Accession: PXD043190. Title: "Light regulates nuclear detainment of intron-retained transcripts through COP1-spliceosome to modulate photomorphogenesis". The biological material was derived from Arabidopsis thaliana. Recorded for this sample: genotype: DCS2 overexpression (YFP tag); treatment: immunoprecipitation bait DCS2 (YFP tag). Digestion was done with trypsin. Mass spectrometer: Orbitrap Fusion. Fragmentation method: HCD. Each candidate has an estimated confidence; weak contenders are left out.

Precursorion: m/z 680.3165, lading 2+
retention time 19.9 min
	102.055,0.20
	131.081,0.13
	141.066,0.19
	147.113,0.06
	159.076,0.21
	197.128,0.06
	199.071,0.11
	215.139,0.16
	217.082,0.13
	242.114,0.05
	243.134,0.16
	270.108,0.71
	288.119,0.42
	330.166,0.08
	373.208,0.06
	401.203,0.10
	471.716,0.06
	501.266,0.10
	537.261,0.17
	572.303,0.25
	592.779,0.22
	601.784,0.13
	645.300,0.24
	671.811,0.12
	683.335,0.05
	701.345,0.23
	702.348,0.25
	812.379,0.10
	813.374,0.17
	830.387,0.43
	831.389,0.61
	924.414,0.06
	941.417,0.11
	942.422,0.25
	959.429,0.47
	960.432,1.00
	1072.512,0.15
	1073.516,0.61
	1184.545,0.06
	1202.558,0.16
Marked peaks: 102.055 [Imm-E]; 131.081 [a2]; 141.066 [b2-H2O]; 147.113 [y1]; 159.076 [b2]; 199.071 [internal-SE-H2O]; 215.139 [internal-EL-CO]; 217.082 [internal-SE]; 243.134 [internal-EL]; 270.108 [b3-H2O]; 288.119 [b3]; 330.166 [internal-SEL]; 373.208 [a4]; 401.203 [b4]; 501.266 [y4]; 572.303 [y5]; 683.335 [y6-H2O]; 701.345 [y6]; 812.379 [y7-H2O]; 830.387 [y7]; 941.417 [y8-H2O]; 959.429 [y8]; 1072.512 [y9]
Candidate sequences:
- ASELEEEAD[-18.0106]KEK	tentative
- ASELEEEADKE[-18.0106]K	doubtful